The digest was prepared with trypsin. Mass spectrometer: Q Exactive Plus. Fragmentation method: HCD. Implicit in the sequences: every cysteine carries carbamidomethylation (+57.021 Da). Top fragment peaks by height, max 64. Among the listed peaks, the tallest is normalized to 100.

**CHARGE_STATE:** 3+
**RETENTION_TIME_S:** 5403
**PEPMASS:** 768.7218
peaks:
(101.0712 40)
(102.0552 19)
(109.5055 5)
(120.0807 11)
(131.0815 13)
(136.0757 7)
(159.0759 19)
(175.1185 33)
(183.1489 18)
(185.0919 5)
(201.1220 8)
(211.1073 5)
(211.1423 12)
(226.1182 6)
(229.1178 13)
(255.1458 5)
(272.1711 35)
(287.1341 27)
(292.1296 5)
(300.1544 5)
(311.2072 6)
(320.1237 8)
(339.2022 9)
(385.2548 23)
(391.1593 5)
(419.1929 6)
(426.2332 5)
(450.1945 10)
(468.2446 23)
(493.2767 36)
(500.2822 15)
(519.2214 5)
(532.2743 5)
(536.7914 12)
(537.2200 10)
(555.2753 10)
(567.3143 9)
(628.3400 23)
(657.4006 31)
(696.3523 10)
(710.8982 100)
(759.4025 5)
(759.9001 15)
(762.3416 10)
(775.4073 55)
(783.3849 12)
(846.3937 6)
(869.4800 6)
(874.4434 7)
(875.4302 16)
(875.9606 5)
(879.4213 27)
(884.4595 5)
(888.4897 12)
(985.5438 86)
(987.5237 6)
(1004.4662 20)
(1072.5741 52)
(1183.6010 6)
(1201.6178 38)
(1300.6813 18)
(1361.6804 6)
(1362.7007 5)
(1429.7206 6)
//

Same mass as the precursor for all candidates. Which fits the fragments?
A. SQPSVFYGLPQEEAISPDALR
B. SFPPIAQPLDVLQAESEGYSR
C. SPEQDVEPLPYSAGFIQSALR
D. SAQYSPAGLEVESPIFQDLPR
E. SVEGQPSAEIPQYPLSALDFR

Option D.

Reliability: 99%
Peak labels:
* 175.1185 = y1 +R
* 272.1711 = y2 +P
* 385.2548 = y3 +L
* 500.2822 = y4 +D
* 628.3400 = y5 +Q
* 775.4073 = y6 +F
* 888.4897 = y7 +I
* 985.5438 = y8 +P
* 493.2767 = y8++
* 1072.5741 = y9 +S
* 536.7914 = y9++
* 1201.6178 = y10 +E
* 1300.6813 = y11 +V
* 1429.7206 = y12 +E
* 884.4595 = y16++
* 159.0759 = b2 +SA
* 287.1341 = b3 +Q
* 450.1945 = b4 +Y
* 762.3416 = b8
* 875.4302 = b9 +L
* 1004.4662 = b10 +E
* 255.1458 = y2-NH3
* 1183.6010 = y10-H2O
* 519.2214 = b5-H2O
* 131.0815 = a2
* 183.1489 = int(PI-CO)
* 185.0919 = int(SP)
* 201.1220 = int(EV-CO)
* 211.1073 = int(EV-H2O)
* 211.1423 = int(PI)
* 226.1182 = int(PAG)
* 229.1178 = int(EV)
* 292.1296 = int(QY)
* 300.1544 = int(GLE)
* 339.2022 = int(PAGL)
* 391.1593 = int(FQD)
* 419.1929 = int(YSPA)
* 468.2446 = int(PAGLE)
* 567.3143 = int(PAGLEV)
* 101.0712 = imm(Q)
* 102.0552 = imm(E)
* 120.0807 = imm(F)
* 136.0757 = imm(Y)